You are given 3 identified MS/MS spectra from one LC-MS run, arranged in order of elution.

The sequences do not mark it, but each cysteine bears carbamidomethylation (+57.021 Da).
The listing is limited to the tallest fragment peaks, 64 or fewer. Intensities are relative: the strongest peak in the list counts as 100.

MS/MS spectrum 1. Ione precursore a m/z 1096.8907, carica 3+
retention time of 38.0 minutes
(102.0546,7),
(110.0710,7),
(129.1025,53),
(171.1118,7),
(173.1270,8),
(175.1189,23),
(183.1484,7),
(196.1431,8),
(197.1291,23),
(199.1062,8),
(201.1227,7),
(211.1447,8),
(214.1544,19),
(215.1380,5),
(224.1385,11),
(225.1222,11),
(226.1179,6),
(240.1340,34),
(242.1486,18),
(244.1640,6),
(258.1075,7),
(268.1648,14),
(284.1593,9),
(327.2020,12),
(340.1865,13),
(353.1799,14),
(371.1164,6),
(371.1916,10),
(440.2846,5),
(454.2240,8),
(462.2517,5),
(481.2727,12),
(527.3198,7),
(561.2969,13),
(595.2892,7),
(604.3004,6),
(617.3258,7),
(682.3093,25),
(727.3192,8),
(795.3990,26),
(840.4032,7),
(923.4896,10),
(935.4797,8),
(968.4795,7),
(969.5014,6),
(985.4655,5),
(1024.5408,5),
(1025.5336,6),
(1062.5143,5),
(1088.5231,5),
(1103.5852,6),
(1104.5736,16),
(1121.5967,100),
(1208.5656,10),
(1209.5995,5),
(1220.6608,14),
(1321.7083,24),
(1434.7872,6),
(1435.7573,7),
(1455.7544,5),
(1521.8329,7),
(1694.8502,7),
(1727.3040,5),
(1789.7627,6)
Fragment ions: y1 = 175.1189, y4 = 595.2892, y5 = 682.3093, y6 = 795.3990, y7 = 923.4896, y7++ = 462.2517, y8 = 1024.5408, y9 = 1121.5967, y9++ = 561.2969, y10 = 1220.6608, y11 = 1321.7083, y12 = 1434.7872, y13 = 1521.8329, b2 = 242.1486, b3 = 371.1916, y9-H2O = 1103.5852, y9-NH3 = 1104.5736, y19-NH3++ = 1088.5231, b2-H2O = 224.1385, b2-NH3 = 225.1222, b3-H2O = 353.1799, b4-H2O = 481.2727, b8-NH3 = 935.4797, b11-NH3 = 1208.5656, b11-H2O++ = 604.3004, a2 = 214.1544, int(PT-CO) = 171.1118, int(SL-CO) = 173.1270, int(PL-CO) = 183.1484, int(VP) = 197.1291, int(PT) = 199.1062, int(SL) = 201.1227, int(PL) = 211.1447, int(LT) = 215.1380, int(QE) = 258.1075, int(PTK) = 327.2020, int(PLE) = 340.1865, int(PTKL) = 440.2846, int(PTKLS) = 527.3198, immonium E = 102.0546
Top candidate: QLEKPLENGSELQEGDSLTVPTKLSQYER (highly likely)
Chemical formula: C141H230N38O52
Theoretical neutral mass: 3287.6521 Da
Order not fixed by the main ion series: Q1-L2, K4-D16, Q26-E28

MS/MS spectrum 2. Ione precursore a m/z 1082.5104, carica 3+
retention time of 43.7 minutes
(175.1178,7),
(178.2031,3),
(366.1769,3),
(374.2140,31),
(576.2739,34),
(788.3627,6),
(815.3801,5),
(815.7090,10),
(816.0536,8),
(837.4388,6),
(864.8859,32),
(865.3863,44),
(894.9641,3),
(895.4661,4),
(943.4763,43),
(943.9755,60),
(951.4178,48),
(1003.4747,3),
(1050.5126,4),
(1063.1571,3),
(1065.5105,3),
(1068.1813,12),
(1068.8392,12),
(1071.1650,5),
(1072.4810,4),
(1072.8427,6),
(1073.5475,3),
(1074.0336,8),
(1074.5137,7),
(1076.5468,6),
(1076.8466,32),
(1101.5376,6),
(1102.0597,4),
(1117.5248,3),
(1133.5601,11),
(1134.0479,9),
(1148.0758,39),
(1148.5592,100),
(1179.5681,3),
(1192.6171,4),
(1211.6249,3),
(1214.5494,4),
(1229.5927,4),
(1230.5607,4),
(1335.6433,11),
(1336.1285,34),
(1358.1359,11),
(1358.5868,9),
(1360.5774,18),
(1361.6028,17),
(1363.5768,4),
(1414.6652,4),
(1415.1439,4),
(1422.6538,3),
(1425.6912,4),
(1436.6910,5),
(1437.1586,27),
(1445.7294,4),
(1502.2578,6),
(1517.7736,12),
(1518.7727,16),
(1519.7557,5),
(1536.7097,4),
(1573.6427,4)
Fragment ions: y1 = 175.1178, y3 = 374.2140, y5 = 576.2739, y7 = 788.3627, y8 = 951.4178, y11 = 1360.5774, y14++ = 864.8859, y24++ = 1422.6538, b15 = 1517.7736, b16++ = 837.4388, b18++ = 943.4763, b21++ = 1148.0758, b22++ = 1229.5927, b24++ = 1335.6433, prec-NH3+++ = 1076.8466, y14++ isotope = 865.3863, b18++ isotope = 943.9755, b15 isotope = 1518.7727
Top candidate: ATASALGTESPRFLDRPDFFDYPDSDQAR (highly likely)
Chemical formula: C142H209N39O49
Theoretical neutral mass: 3244.5061 Da
Order not fixed by the main ion series: A1-A5, L6-D15, P17-D18, F19-D21, P23-D24, S25-D26, Q27-A28

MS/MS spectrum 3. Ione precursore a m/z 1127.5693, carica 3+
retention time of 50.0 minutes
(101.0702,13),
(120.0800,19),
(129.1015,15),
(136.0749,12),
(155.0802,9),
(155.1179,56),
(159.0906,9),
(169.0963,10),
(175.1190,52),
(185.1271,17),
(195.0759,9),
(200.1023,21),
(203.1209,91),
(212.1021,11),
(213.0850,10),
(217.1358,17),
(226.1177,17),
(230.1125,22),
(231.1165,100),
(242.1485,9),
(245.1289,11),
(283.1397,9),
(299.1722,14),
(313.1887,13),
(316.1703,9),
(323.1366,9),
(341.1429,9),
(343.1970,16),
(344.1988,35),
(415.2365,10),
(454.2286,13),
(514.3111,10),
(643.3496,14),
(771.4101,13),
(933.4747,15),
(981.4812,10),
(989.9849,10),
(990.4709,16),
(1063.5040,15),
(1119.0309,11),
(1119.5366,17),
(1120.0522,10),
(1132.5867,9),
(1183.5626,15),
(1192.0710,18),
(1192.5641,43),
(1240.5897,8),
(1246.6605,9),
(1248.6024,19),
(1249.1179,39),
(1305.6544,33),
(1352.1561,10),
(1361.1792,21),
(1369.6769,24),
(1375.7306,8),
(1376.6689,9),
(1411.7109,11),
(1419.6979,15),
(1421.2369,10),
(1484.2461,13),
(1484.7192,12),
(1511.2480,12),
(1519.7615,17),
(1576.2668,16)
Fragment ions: y1 = 175.1190, y16++ = 989.9849, y17++ = 1063.5040, y19++ = 1192.0710, y20++ = 1248.6024, y23++ = 1419.6979, b2 = 231.1165, b3 = 344.1988, b4 = 415.2365, y4-NH3 = 514.3111, y5-NH3 = 643.3496, y6-NH3 = 771.4101, y10-NH3 = 1246.6605, y16-NH3++ = 981.4812, y18-NH3++ = 1119.0309, y19-NH3++ = 1183.5626, a2 = 203.1209, int(LAQ) = 313.1887, int(MLA) = 316.1703, int(TQL) = 343.1970, immonium Q = 101.0702, immonium F = 120.0800, y18-NH3++ isotope = 1119.5366, y19++ isotope = 1192.5641
Top candidate: VMLAQTQLIEQFNQSQEENTFLQETVRR (highly likely)
Chemical formula: C145H234N42O49S
Theoretical neutral mass: 3379.6831 Da
Order not fixed by the main ion series: V1-M2, T6-L8, E10-Q11, N13-R27

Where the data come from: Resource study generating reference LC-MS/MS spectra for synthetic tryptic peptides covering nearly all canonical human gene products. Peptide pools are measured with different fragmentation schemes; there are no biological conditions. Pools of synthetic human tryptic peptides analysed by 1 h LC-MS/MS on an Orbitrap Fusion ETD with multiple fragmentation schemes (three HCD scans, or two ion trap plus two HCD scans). Sample details: run type: standard. Tandem mass spectra were obtained by HCD. The sample consists of synthetic peptides.